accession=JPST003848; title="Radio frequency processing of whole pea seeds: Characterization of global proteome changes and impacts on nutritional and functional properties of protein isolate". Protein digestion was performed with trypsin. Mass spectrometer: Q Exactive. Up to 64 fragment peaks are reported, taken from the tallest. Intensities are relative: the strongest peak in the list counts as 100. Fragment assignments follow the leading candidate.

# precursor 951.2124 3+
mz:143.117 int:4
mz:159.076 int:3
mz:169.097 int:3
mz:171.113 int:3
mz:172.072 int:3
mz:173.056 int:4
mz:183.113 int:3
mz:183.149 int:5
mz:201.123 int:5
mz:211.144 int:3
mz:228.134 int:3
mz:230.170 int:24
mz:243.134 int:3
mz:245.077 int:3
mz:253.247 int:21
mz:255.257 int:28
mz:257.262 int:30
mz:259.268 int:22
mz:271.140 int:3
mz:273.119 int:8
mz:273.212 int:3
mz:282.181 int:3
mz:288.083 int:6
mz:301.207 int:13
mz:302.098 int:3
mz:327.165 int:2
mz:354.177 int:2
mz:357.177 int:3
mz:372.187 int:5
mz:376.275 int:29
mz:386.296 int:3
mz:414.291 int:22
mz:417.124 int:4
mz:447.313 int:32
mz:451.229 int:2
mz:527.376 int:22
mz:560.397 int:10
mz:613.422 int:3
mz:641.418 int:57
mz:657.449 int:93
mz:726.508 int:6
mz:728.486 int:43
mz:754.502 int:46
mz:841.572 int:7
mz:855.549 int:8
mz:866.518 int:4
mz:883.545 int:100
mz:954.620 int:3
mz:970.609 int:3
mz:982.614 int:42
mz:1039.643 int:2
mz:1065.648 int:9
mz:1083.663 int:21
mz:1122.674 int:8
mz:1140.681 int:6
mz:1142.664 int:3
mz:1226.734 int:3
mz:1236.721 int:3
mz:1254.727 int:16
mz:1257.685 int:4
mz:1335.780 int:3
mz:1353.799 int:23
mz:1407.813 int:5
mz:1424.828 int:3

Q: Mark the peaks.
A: int(VA-CO) at 143.117 | int(TG) at 159.076 | int(AP) at 169.097 | int(VA) at 171.113 | int(GN) at 172.072 | int(DG) at 173.056 | int(VT-H2O) at 183.113 | int(PL-CO) at 183.149 | int(VT) at 201.123 | int(PL) at 211.144 | int(LN) at 228.134 | intact tag at 230.170 | int(LE) at 243.134 | int(DE) at 245.077 | int(GNV) at 271.140 | int(TGN) at 273.119 | a_1 at 273.212 | int(IAP) at 282.181 | int(DGD) at 288.083 | b_1 at 301.207 | int(GDE) at 302.098 | int(NLE) at 357.177 | int(VTGN) at 372.187 | y_1 at 376.275 | a_2 at 386.296 | b_2 at 414.291 | int(DGDE) at 417.124 | y_2 at 447.313 | b_3 at 527.376 | y_3 at 560.397 | a_4 at 613.422 | b_4 at 641.418 | y_4 at 657.449 | a_5 at 726.508 | y_5 at 728.486 | b_5 at 754.502 | y_6 at 841.572 | a_6 at 855.549 | b_6-NH3 at 866.518 | b_6 at 883.545 | a_7 at 954.620 | y_7 at 970.609 | b_7 at 982.614 | b_8-H2O at 1065.648 | b_8 at 1083.663 | b_9-H2O at 1122.674 | b_9 at 1140.681 | y_9 at 1142.664 | a_10 at 1226.734 | b_10-H2O at 1236.721 | b_10 at 1254.727 | y_10 at 1257.685 | b_11-H2O at 1335.780 | b_11 at 1353.799 | b_12-NH3 at 1407.813 | b_12 at 1424.828

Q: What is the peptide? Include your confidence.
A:
  (tmt)-ALLNLEVTGNVAGIDGDEIAPLAK(tmt) 99%